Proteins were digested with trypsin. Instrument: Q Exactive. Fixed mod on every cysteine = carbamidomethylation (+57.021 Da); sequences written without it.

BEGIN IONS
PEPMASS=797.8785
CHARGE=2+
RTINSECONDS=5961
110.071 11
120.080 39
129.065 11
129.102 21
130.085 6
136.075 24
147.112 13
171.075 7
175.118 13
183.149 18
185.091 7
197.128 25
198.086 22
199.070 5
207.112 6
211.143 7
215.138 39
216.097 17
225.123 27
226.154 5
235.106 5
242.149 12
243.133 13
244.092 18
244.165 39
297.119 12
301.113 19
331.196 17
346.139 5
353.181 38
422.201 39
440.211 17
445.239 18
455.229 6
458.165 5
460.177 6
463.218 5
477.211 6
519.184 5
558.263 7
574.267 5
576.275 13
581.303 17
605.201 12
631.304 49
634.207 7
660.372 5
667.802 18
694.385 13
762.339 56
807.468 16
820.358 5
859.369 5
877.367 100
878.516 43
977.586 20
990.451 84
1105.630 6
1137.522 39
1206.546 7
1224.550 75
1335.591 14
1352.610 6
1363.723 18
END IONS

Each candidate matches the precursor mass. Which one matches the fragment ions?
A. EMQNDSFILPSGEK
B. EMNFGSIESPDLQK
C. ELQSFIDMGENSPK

C: ELQSFIDMGENSPK. b and y ion matches: 1 for A, 1 for B and 12 for C.

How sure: near certain
Explained peaks: y1 at 147.112; y2 at 244.165; y3 at 331.196; y4 at 445.239; y6 at 631.304; y7 at 762.339; y8 at 877.367; y9 at 990.451; y10 at 1137.522; y11 at 1224.550; y12 at 1352.610; b2 at 243.133; y1-H2O at 129.102; y1-NH3 at 130.085; y2-H2O at 226.154; y11-H2O at 1206.546; y12-NH3 at 1335.591; y12-H2O 2+ at 667.802; b2-H2O at 225.123; b3-H2O at 353.181; b4-H2O at 440.211; a2 at 215.138; internal SP at 185.091; internal QS-H2O at 198.086; internal SF-CO at 207.112; internal QS at 216.097; internal SF at 235.106; internal LQ at 242.149; internal EN at 244.092; internal GEN at 301.113; internal SFID at 463.218; imm F at 120.080